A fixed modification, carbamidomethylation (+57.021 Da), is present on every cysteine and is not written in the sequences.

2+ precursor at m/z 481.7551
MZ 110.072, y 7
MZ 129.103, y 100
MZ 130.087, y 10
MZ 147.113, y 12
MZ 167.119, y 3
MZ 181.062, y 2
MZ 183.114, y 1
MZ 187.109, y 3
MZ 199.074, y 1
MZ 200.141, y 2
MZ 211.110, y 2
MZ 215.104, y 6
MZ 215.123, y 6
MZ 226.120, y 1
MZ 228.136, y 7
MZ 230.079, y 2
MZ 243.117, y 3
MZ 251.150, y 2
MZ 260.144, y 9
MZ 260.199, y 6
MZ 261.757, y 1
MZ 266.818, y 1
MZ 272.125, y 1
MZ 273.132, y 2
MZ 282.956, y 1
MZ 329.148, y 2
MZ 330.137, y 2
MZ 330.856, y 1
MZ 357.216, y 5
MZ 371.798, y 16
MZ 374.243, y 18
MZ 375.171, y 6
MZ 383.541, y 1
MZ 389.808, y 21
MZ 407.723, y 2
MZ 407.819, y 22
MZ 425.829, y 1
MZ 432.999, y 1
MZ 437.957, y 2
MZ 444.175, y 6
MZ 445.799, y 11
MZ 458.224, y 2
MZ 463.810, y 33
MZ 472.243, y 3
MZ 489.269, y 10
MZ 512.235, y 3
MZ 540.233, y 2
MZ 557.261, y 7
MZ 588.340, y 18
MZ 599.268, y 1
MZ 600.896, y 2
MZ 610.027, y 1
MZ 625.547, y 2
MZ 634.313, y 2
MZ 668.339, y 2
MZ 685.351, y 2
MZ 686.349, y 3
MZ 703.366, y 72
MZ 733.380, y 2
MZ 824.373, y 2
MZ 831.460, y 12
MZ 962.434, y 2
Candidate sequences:
1) MKDVDNLK	high
Mods: none; Molecular formula: C40H71N11O14S; Error: +5.6 ppm; Explained intensity: 61%; Cleavages seen: 7 of 7; Species: Homo sapiens; Stretches of unproven order: none
Annotated peaks:
129.103: y1-H2O
703.366: y6
588.340: y5
374.243: y3
147.113: y1
831.460: y7
130.087: y1-NH3
489.269: y4
260.144: b2
444.175: DVDN internal
375.171: b3
260.199: y2
357.216: y3-NH3
472.243: y4-NH3
243.117: b2-NH3
329.148: VDN internal
458.224: KDVD internal
407.723: y7-NH3++
685.351: y6-H2O

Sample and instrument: Sample source (organism): Homo sapiens. The protein sample was treated with trypsin for digestion. The method of fragmentation was HCD.